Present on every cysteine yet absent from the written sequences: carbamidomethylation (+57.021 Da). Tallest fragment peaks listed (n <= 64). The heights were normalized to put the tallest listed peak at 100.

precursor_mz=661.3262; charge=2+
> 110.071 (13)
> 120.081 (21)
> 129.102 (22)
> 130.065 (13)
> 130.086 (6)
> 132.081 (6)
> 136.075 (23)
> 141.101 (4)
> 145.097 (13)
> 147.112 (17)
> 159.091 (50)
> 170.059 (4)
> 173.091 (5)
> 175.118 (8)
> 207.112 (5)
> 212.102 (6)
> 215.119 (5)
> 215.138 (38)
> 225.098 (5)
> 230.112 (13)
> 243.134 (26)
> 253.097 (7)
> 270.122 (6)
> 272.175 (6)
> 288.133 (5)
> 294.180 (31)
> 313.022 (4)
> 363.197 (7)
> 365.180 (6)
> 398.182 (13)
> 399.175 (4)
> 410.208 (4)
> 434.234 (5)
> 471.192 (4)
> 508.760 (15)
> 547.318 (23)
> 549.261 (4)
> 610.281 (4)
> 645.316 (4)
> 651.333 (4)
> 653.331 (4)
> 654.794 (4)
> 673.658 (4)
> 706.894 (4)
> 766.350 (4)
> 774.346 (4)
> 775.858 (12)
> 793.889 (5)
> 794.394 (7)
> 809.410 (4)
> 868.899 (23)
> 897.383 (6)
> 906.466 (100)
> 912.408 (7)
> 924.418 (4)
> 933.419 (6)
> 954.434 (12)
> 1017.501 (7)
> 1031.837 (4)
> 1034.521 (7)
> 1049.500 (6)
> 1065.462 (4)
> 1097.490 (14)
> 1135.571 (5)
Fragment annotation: 906.466 (y8) | 159.091 (Imm-W) | 547.318 (y5) | 120.081 (Imm-F) | 508.760 (y9-H2O 2+) | 398.182 (b3-H2O) | 175.118 (y1) | 1034.521 (y9) | 1017.501 (y9-NH3) | 363.197 (y3) | 270.122 (b2-H2O) | 434.234 (y4) | 1135.571 (y10) | 288.133 (b2) | 645.316 (y6-NH3) | 809.410 (y7)
Peptide call: WTQPFDLASTR 99%
Intensity explained: 39% | Cleavages seen: 8 of 10

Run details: The sample material stems from Homo sapiens. Acquired with HCD fragmentation.